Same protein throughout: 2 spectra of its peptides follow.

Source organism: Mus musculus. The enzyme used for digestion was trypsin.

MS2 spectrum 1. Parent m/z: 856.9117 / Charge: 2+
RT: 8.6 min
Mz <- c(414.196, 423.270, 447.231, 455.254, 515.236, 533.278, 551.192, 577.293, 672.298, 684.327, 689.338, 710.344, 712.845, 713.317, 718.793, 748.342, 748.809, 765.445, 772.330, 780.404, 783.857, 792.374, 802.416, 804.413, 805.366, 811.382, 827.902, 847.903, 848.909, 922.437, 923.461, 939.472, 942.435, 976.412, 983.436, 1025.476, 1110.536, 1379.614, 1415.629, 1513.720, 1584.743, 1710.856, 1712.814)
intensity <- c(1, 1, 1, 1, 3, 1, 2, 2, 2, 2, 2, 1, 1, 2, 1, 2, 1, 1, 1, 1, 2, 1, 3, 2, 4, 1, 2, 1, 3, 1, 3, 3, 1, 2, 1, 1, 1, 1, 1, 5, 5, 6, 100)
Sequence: (cam)-AAVDTC(cam)VHLNQWNK
Confidence: 85%
Labelled peaks:
precursor: 1712.814
y12: 1513.720
y13: 1584.743
y6: 802.416
y7: 939.472
b5: 515.236
y5-NH3: 672.298
b13²⁺: 783.857
y12-H2O²⁺: 748.342
y5: 689.338
precursor-H2O²⁺: 847.903
y7-NH3: 922.437
b4: 414.196
y3: 447.231

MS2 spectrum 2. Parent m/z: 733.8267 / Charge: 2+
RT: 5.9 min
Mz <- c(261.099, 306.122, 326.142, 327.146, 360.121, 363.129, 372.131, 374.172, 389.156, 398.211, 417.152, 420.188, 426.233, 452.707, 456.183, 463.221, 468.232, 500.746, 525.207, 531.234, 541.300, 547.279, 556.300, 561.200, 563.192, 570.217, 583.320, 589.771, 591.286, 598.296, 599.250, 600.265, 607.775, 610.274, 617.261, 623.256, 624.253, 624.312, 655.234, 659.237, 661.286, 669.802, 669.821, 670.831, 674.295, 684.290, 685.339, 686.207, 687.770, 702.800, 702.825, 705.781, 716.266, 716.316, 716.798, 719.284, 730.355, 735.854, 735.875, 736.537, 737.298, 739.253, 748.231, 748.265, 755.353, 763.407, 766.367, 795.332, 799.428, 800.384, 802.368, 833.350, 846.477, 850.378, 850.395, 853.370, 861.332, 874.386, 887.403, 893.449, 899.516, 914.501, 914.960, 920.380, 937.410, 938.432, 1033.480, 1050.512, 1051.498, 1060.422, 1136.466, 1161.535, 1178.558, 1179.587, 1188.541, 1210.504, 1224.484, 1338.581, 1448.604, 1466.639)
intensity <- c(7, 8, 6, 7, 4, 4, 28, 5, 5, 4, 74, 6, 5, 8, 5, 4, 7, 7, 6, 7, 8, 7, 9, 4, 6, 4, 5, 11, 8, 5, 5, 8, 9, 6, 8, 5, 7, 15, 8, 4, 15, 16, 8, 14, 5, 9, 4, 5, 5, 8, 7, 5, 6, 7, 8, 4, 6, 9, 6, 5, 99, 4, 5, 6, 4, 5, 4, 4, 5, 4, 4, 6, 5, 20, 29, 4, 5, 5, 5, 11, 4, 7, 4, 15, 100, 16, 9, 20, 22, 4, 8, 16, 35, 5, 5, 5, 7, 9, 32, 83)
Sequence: (cam)-AC(cam)QLSLNC(cam)NSSR
Confidence: 85%
Labelled peaks:
y8: 937.410
y6: 737.298
precursor: 1466.639
b3: 417.152
y10: 1178.558
y9: 1050.512
y7: 850.378
y11²⁺: 669.802
y10-NH3: 1161.535
y8-NH3: 920.380
y11-NH3²⁺: 661.286
y10²⁺: 589.771
y9-NH3: 1033.480
y11: 1338.581
b5: 617.261
a2: 261.099
b6: 730.355
y7-NH3: 833.350
y5: 623.256
a3: 389.156
b5-H2O: 599.250
y4: 463.221
y6-H2O: 719.284

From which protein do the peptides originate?
WD repeat-containing protein 35 (Wdr35, Q8BND3).

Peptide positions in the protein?
ACQLSLNCNSSR (546-557), AAVDTCVHLNQWNK (887-900).

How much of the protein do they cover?
Residues covered: 26; residues in the protein: 1181; coverage: 2%.